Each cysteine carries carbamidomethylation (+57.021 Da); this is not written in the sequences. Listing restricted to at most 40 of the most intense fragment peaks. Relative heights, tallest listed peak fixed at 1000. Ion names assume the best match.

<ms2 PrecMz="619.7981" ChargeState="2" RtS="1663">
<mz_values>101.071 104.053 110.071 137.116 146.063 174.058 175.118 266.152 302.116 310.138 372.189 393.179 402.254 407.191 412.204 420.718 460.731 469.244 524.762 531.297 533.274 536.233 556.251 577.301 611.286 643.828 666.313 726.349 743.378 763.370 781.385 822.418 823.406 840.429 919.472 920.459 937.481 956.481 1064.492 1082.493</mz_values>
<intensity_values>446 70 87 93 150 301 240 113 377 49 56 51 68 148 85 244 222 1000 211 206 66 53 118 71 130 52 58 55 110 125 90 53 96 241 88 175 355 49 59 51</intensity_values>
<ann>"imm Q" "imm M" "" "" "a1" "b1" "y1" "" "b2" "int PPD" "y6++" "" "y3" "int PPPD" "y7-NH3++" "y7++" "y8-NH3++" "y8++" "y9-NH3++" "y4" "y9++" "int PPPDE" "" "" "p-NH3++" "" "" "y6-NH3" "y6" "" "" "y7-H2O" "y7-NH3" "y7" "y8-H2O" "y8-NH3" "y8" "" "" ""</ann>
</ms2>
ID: [+42.0106]-MQPPPDEARR (almost certain)
Calculated monoisotopic mass: 1237.5874 Da
Error: -4.6 ppm
Cleavages seen: 7 of 9
Species: Homo sapiens
Observed mass: 1237.582 Da
Order not fixed by the main ion series: P5-D6, A8-R9

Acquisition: Material from Homo sapiens was analysed. Conditions of this sample: extract: whole proteome; method: triplex SILAC (light/medium/heavy), basic reversed-phase fractionation, Q Exactive; silac mix: light lenalidomide 1 uM, medium lenalidomide 10 uM, heavy DMSO; fraction: 07. The protease used was trypsin. Note that fragmentation was by HCD.